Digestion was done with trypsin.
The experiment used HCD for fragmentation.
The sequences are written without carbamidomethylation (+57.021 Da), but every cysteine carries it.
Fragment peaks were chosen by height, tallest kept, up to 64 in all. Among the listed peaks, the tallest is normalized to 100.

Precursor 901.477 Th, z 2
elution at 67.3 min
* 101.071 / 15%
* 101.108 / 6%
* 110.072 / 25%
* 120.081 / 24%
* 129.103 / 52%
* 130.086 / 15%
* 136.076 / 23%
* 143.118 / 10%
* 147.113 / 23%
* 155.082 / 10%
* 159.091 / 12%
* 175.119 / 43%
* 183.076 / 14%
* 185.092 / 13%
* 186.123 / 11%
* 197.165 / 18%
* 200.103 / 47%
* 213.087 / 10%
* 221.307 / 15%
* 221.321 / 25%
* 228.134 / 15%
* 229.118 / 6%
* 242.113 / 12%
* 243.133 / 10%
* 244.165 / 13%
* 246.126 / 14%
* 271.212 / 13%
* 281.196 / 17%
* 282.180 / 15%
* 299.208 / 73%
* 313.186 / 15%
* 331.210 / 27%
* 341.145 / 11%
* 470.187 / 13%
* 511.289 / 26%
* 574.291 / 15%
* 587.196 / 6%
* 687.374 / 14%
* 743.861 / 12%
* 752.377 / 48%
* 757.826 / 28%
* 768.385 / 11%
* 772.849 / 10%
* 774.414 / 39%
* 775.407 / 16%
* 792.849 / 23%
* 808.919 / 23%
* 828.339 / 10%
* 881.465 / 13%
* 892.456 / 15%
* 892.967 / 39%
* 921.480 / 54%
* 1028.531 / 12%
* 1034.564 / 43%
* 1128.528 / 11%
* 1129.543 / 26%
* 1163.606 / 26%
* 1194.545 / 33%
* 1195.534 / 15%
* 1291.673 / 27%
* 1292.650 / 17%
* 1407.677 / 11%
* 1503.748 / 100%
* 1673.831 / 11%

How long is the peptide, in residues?
A total of 16 residues.

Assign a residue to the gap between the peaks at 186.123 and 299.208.
Gap 113.085: leucine or isoleucine (L/I), residue mass 113.084.

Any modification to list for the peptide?
No.

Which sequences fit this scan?
KGLPDQELFSLNEGVR
Match probability: 0.99

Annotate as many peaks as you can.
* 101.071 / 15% immonium Q
* 101.108 / 6% a1
* 110.072 / 25% none
* 120.081 / 24% immonium F
* 129.103 / 52% none
* 130.086 / 15% none
* 136.076 / 23% none
* 143.118 / 10% none
* 147.113 / 23% none
* 155.082 / 10% none
* 159.091 / 12% none
* 175.119 / 43% y1
* 183.076 / 14% none
* 185.092 / 13% internal-PD-CO
* 186.123 / 11% b2
* 197.165 / 18% none
* 200.103 / 47% none
* 213.087 / 10% internal-PD
* 221.307 / 15% none
* 221.321 / 25% none
* 228.134 / 15% internal-LN
* 229.118 / 6% none
* 242.113 / 12% none
* 243.133 / 10% internal-EL
* 244.165 / 13% none
* 246.126 / 14% none
* 271.212 / 13% a3
* 281.196 / 17% b3-H2O
* 282.180 / 15% b3-NH3
* 299.208 / 73% b3
* 313.186 / 15% none
* 331.210 / 27% y3
* 341.145 / 11% internal-PDQ
* 470.187 / 13% internal-PDQE
* 511.289 / 26% b5
* 574.291 / 15% y5
* 587.196 / 6% none
* 687.374 / 14% y6
* 743.861 / 12% y13-NH3++
* 752.377 / 48% y13++
* 757.826 / 28% none
* 768.385 / 11% b7
* 772.849 / 10% none
* 774.414 / 39% y7
* 775.407 / 16% none
* 792.849 / 23% none
* 808.919 / 23% y14++
* 828.339 / 10% none
* 881.465 / 13% none
* 892.456 / 15% none
* 892.967 / 39% p-NH3++
* 921.480 / 54% y8
* 1028.531 / 12% none
* 1034.564 / 43% y9
* 1128.528 / 11% none
* 1129.543 / 26% none
* 1163.606 / 26% y10
* 1194.545 / 33% none
* 1195.534 / 15% none
* 1291.673 / 27% y11
* 1292.650 / 17% none
* 1407.677 / 11% none
* 1503.748 / 100% y13
* 1673.831 / 11% none